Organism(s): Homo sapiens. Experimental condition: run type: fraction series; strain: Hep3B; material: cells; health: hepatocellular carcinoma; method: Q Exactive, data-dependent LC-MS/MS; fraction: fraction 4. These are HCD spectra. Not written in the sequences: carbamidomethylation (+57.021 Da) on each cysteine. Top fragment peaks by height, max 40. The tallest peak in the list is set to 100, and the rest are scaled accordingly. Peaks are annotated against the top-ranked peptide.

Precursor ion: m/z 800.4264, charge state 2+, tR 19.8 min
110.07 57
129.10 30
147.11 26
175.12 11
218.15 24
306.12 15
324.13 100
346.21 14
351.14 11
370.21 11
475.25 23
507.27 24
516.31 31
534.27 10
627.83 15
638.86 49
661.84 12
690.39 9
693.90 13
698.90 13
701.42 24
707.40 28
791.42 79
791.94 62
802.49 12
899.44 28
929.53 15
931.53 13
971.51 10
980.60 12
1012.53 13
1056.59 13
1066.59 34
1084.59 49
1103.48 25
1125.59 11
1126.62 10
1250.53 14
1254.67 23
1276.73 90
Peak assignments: 110.07 H immonium, 129.10 y1-H2O, 147.11 y1, 218.15 y2, 306.12 b3-H2O, 324.13 b3, 346.21 y3, 475.25 y4, 534.27 b5, 627.83 b11^2, 638.86 y11^2, 698.90 y12-NH3^2, 701.42 y6, 707.40 y12^2, 791.42 precursor-H2O^2, 899.44 b8, 929.53 y8, 1012.53 b9, 1066.59 y9, 1254.67 b11, 1276.73 y11
Hits:
* EGHPLHEVLLEQAK | 99%
Mods: none
Precursor mass error: -2.1 ppm
Cleavages seen: 10 of 13
Source protein: Complex I intermediate-associated protein 30, mitochondrial (NDUFAF1, Q9Y375)
Organism: Homo sapiens
Observed mass: 1598.838 Da
Order not shown by the fragments: E1-G2, P4-L5, E7-V8